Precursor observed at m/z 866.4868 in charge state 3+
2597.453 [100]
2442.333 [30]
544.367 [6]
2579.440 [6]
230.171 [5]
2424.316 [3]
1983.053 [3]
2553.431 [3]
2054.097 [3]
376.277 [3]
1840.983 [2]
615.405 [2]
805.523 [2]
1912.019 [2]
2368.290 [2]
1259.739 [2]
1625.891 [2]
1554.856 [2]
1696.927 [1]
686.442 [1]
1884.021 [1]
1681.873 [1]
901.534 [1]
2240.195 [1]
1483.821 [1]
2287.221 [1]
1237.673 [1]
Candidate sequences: unknown

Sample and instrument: The sample was obtained from Cupriavidus necator H16. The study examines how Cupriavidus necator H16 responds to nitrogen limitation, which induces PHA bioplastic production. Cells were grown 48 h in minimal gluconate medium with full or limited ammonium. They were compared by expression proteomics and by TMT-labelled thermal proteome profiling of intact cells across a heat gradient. enzyme=trypsin. For these measurements the instrument was Q Exactive. Where isotope peaks gave a fragment's charge, it was converted to its singly charged m/z.